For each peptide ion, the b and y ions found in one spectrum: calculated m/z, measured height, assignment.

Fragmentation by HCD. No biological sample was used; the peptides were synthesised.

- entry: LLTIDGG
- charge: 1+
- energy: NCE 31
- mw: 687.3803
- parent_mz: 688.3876
        mz  Rel. Int. assignment
================================
    133.06      0.043         y2
    227.18      0.761         b2
    248.09      0.391         y3
    328.22      1.000         b3
    361.17      0.120         y4
    441.31      0.033         b4
    462.22      0.130         y5
    556.33      0.065         b5

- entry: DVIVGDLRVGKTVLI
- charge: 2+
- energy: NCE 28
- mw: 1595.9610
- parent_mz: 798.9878
        mz  Rel. Int. assignment
================================
    215.10      0.670         b2
    245.19      0.170         y2
    328.19      1.000         b3
    344.25      0.020         y3
    427.26      0.200         b4
    445.30      0.020         y4
    484.28      0.030         b5
    499.84      0.070       y9++
    573.40      0.020         y5
    576.84      0.030      b11++
    585.86      0.090      y11++
    599.30      0.050         b6
    627.36      0.230      b12++
    630.42      0.050         y6
    635.40      0.240      y12++
    676.90      0.330      b13++
    691.94      0.380      y13++
    712.39      0.020         b7
    729.49      0.030         y7
    733.44      0.210      b14++
    741.47      0.120      y14++
    868.49      0.130         b8
    885.59      0.060         y8
    967.56      0.080         b9
    998.67      0.210         y9
   1024.58      0.060        b10
   1113.70      0.080        y10
   1152.67      0.200        b11
   1170.72      0.480        y11
   1253.72      0.050        b12
   1269.79      0.360        y12
   1352.79      0.070        b13
   1382.87      0.070        y13

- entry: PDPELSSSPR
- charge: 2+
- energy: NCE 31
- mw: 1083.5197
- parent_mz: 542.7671
        mz  Rel. Int. assignment
================================
    175.12      0.160         y1
    213.09      0.380         b2
    272.17      0.040         y2
    359.20      0.050         y3
    436.73      1.000       y8++
    439.18      0.040         b4
    446.24      0.100         y4
    494.24      0.060       y9++
    533.27      0.410         y5
    552.27      0.030         b5
    646.35      0.430         y6
    775.39      0.180         y7
    872.45      0.760         y8
    987.47      0.140         y9

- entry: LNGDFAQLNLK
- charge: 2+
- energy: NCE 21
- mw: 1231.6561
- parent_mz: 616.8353
        mz  Rel. Int. assignment
================================
    147.11      0.110         y1
    228.13      0.740         b2
    260.20      0.120         y2
    285.16      0.120         b3
    374.24      0.240         y3
    400.18      0.220         b4
    417.25      0.020       y7++
    487.32      0.300         y4
    503.27      0.060       y9++
    547.25      0.080         b5
    560.29      0.290      y10++
    615.38      0.370         y5
    618.29      0.060         b6
    686.42      0.560         y6
    746.35      0.080         b7
    833.49      0.450         y7
    859.43      0.060         b8
    948.51      0.160         y8
    973.47      0.030         b9
   1005.54      1.000         y9
   1086.56      0.040        b10
   1119.58      0.180        y10

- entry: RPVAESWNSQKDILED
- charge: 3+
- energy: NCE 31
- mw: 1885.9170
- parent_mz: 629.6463
        mz  Rel. Int. assignment
================================
    134.04      0.450         y1
    254.16      0.030         b2
    263.09      0.200         y2
    320.67      0.010       b6++
    353.23      0.060         b3
    376.17      0.050         y3
    413.71      0.040       b7++
    424.27      0.070         b4
    470.74      0.040       b8++
    489.26      0.020         y4
    514.25      0.060       b9++
    553.31      0.190         b5
    578.28      0.010      b10++
    640.34      0.320         b6
    642.33      0.060      b11++
    699.84      1.000      b12++
    732.38      0.060         y6
    756.38      0.790      b13++
    812.93      0.230      b14++
    826.42      0.210         b7
    860.44      0.030         y7
    877.45      0.040      b15++
    940.46      0.170         b8
    947.47      0.060         y8
   1027.50      0.070         b9
   1061.51      0.050         y9
   1155.55      0.210        b10
   1283.65      0.010        b11
   1398.68      0.020        b12

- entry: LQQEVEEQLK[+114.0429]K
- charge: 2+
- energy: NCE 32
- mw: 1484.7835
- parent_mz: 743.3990
        mz  Rel. Int. assignment
================================
    147.11      0.220         y1
    242.15      1.000         b2
    370.21      0.300         b3
    389.25      0.660         y2
    494.28      0.040       y7++
    499.25      0.230         b4
    502.33      0.340         y3
    598.32      0.040         b5
    622.83      0.040       y9++
    630.39      0.240         y4
    686.86      0.020      y10++
    727.36      0.040         b6
    759.44      0.480         y5
    856.40      0.070         b7
    888.48      0.930         y6
    984.46      0.030         b8
    987.55      0.790         y7
   1097.55      0.030         b9
   1116.59      0.690         y8
   1244.65      0.790         y9

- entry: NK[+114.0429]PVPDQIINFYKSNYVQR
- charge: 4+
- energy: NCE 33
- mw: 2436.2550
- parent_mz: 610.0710
        mz  Rel. Int. assignment
================================
    175.12      0.110         y1
    303.18      0.110         y2
    357.19      0.710         b2
    383.20      0.060       b6++
    402.25      0.130         y3
    447.23      0.050       b7++
    447.74      0.130       y7++
    529.27      0.190       y8++
    553.31      0.690         b4
    565.31      0.160         y4
    602.81      0.310       y9++
    628.99      0.140     y15+++
    650.36      0.080         b5
    659.83      0.880      y10++
    679.35      0.190         y5
    716.37      0.960      y11++
    765.39      0.150         b6
    766.38      1.000         y6
    772.91      0.320      y12++
    836.94      0.110      y13++
    893.45      0.610         b7
    894.48      0.870         y7
    942.98      0.200      y15++
   1006.53      0.220         b8
   1057.54      0.350         y8
   1204.61      0.130         y9
   1318.65      0.140        y10

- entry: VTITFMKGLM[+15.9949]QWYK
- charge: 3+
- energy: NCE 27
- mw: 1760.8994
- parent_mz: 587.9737
        mz  Rel. Int. assignment
================================
    147.11      0.060         y1
    201.12      0.390         b2
    310.18      0.060         y2
    496.26      0.040         y3
    535.28      0.090       y8++
    600.80      0.140       y9++
    624.31      0.030         y4
    674.33      0.390      y10++
    693.36      0.090         b6
    724.86      0.950      y11++
    771.35      0.030         y5
    781.40      1.000      y12++
    831.92      0.540      y13++
    878.48      0.030         b8
    941.45      0.180         y7
   1069.55      0.070         y8
   1200.59      0.040         y9

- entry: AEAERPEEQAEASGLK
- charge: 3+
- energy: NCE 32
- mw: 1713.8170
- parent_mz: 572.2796
        mz  Rel. Int. assignment
================================
    147.11      0.140         y1
    159.11      0.010       y3++
    201.09      0.320         b2
    260.20      0.020         y2
    272.12      0.040         b3
    317.22      0.040         y3
    404.25      0.060         y4
    456.71      0.020       b8++
    475.29      0.080         y5
    520.74      0.020       b9++
    556.25      0.060      b10++
    557.27      0.020         b5
    579.79      0.020      y11++
    604.33      0.080         y6
    657.84      0.080      y12++
    675.37      0.120         y7
    722.36      0.140      y13++
    757.88      1.000      y14++
    783.36      0.020         b7
    803.43      0.040         y8
    822.40      0.120      y15++
    912.41      0.050         b8
   1040.46      0.050         b9
   1111.50      0.020        b10
   1158.56      0.020        y11

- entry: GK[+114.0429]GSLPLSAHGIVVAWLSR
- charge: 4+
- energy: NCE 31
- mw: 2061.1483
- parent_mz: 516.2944
        mz  Rel. Int. assignment
================================
    175.12      0.110         y1
    188.12      0.030       y3++
    262.15      0.380         y2
    281.16      0.140       y4++
    300.17      0.160         b2
    316.68      0.070       y5++
    327.68      0.030       b6++
    357.19      0.040         b3
    375.24      0.850         y3
    444.22      0.060         b4
    502.62      0.070     y14+++
    531.79      0.020      b10++
    557.30      0.240         b5
    560.30      0.160      b11++
    561.31      0.980         y4
    569.33      0.070      y10++
    588.34      0.030     y17+++
    616.84      0.510      b12++
    632.35      0.820         y5
    648.36      0.150      y12++
    654.36      0.030         b6
    666.38      1.000      b13++
    704.91      0.100      y13++
    715.91      0.440      b14++
    731.42      0.170         y6
    751.43      0.420      b15++
    753.43      0.390      y14++
    830.49      0.100         y7
    844.47      0.060      b16++
    943.57      0.020         y8
   1000.59      0.080         y9

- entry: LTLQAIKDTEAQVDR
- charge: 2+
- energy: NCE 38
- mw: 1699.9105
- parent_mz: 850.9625
        mz  Rel. Int. assignment
================================
    175.12      0.720         y1
    215.14      0.560         b2
    290.15      0.080         y2
    328.22      0.040         b3
    389.21      0.090         y3
    456.28      0.090         b4
    517.27      0.080         y4
    527.32      0.140         b5
    531.26      0.100       y9++
    588.31      0.510         y5
    687.35      0.030      y12++
    717.35      0.160         y6
    743.90      0.030      y13++
    794.42      0.080      y14++
    818.40      0.830         y7
    933.43      0.830         y8
   1061.52      1.000         y9
   1174.61      0.550        y10
   1245.64      0.580        y11
   1373.70      0.150        y12
   1486.79      0.060        y13

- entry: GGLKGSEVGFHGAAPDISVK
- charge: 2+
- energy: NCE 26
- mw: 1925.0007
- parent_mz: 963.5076
        mz  Rel. Int. assignment
================================
    147.11      0.120         y1
    246.18      0.090         y2
    333.21      0.540         y3
    413.25      0.080         b5
    446.30      0.950         y4
    629.33      0.430         b7
    658.38      1.000         y6
    728.39      0.700         b8
    729.41      0.380         y7
    740.86      0.100      b16++
    785.90      0.290      y16++
    797.40      0.310      b17++
    800.45      0.120         y8
    840.92      0.310      b18++
    849.94      0.350      y17++
    857.47      0.580         y9
    890.45      0.900      b19++
    906.49      0.100      y18++
    932.48      0.500        b10
    994.53      0.620        y10
   1069.54      0.450        b11
   1141.60      0.110        y11
   1197.60      0.340        b13
   1198.62      0.730        y12
   1268.64      0.830        b14
   1297.69      0.270        y13
   1480.72      0.600        b16
   1570.79      0.110        y16
   1593.80      0.120        b17

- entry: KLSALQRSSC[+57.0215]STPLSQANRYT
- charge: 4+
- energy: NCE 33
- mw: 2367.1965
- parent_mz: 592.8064
        mz  Rel. Int. assignment
================================
    120.07      0.160         y1
    242.19      0.080         b2
    283.13      0.020         y2
    329.22      0.020         b3
    400.26      0.040         b4
    439.23      0.050         y3
    486.29      0.100       b9++
    513.34      0.030         b5
    525.27      0.090       y9++
    539.62      0.030     b15+++
    553.27      0.420         y4
    566.30      0.240      b10++
    609.82      0.210      b11++
    624.31      0.760         y5
    660.34      1.000      b12++
    696.03      0.050     b19+++
    708.87      0.090      b13++
    752.37      0.340         y6
    765.41      0.200      b14++
    808.92      0.040      b15++
    839.40      0.730         y7
    952.48      0.100         y8
   1049.54      0.100         y9
   1319.67      0.020        b12

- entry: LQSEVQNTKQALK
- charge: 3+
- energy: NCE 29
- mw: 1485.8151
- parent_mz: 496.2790
        mz  Rel. Int. assignment
================================
    147.11      0.110         y1
    242.15      0.330         b2
    329.18      0.020         b3
    344.72      0.020       y6++
    401.74      0.020       y7++
    458.22      0.040         b4
    465.77      0.090       y8++
    515.31      0.260       y9++
    557.29      0.040         b5
    579.83      0.070      y10++
    587.39      0.090         y5
    623.34      1.000      y11++
    670.86      0.050      b12++
    685.35      0.010         b6
    687.37      0.160      y12++
    688.44      0.110         y6
    802.48      0.230         y7
    930.54      0.170         y8
   1029.61      0.080         y9